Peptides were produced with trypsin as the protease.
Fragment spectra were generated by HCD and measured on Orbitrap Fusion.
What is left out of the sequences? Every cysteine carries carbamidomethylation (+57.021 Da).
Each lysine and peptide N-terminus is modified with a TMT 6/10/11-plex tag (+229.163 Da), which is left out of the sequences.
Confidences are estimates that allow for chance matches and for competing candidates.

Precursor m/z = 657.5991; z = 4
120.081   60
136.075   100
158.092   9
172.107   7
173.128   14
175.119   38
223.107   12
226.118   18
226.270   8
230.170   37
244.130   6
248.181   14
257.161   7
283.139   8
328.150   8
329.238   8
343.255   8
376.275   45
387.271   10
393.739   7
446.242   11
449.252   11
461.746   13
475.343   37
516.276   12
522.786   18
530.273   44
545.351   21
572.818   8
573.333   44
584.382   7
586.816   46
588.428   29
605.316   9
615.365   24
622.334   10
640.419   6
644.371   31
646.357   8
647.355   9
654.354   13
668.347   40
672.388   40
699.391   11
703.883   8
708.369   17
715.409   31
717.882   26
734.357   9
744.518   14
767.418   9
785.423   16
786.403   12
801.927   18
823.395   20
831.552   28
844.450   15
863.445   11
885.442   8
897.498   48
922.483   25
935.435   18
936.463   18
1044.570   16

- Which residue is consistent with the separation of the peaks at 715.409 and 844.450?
  gap=129.041; residue=glutamate (E); residue mass=129.043

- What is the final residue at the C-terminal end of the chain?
  Arginine, i.e. R.

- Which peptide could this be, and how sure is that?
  {"DTPLEHHLYVVSYEAAGEIVR": "99%"}

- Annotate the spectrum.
  175.119 is y1, 387.271 is y3, 573.333 is y5, 644.371 is y6, 715.409 is y7, 844.450 is y8, 446.242 is b2, 785.423 is b5, 922.483 is b6, 461.746 is b6++, 530.273 is b7++, 586.816 is b8++, 668.347 is b9++, 717.882 is b10++, 767.418 is b11++, 158.092 is y1-NH3, 257.161 is y2-NH3, 801.927 is b12-H2O++, 136.075 is immonium Y, 230.170 is cleaved tag